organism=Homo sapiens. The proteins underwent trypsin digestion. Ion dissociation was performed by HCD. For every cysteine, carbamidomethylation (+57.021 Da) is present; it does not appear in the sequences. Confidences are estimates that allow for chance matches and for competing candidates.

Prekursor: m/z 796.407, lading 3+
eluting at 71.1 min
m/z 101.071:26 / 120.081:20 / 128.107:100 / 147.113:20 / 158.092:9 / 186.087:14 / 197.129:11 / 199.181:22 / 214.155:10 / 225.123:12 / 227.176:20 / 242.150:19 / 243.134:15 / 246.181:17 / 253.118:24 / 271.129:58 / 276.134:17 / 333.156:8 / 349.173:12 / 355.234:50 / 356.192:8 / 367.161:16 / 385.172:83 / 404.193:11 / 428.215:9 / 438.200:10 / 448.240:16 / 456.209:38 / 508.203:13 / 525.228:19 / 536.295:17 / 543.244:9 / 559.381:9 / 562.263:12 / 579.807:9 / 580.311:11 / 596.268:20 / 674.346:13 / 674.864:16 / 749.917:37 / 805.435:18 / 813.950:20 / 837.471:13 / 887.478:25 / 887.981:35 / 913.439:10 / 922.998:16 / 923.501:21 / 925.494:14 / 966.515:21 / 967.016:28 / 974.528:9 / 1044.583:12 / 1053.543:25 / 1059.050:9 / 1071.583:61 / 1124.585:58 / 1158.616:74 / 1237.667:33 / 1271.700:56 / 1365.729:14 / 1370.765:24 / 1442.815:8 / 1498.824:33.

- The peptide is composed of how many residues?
  The peptide is 22 residues long.

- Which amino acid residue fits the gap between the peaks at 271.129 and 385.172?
  Gap of 114.043 observed, consistent with residue mass 114.043 for asparagine (N).

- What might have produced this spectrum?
  (+42.01)-LDNASAFQGAVISPHYDSLLVK (prob. 90%)

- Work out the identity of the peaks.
  147.113 (y1), 246.181 (y2), 559.381 (y5), 837.471 (y7), 974.528 (y8), 1071.583 (y9), 536.295 (y9++), 1158.616 (y10), 579.807 (y10++), 1271.700 (y11), 1370.765 (y12), 1498.824 (y14), 749.917 (y14++), 813.950 (y15++), 887.478 (y16++), 922.998 (y17++), 966.515 (y18++), 1059.050 (y20++), 271.129 (b2), 385.172 (b3), 456.209 (b4), 543.244 (b5), 805.435 (y15-NH3++), 253.118 (b2-H2O), 367.161 (b3-H2O), 438.200 (b4-H2O), 525.228 (b5-H2O), 596.268 (b6-H2O), 128.107 (a1), 243.134 (a2), 428.215 (a4), 158.092 (int NA-CO), 186.087 (int NA), 199.181 (int LL-CO), 227.176 (int LL), 276.134 (int FQ), 333.156 (int FQG), 356.192 (int QGAV), 404.193 (int AFQG), 101.071 (Q immonium), 120.081 (F immonium), 580.311 (y10++ isotope), 887.981 (y16++ isotope), 923.501 (y17++ isotope), 967.016 (y18++ isotope)

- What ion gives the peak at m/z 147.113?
  m/z 147.113 represents y1, namely the last residue (K), charge 1+.

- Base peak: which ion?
  You are looking at a1 at m/z 128.107, which corresponds to the first residue (L), charge 1+, minus CO.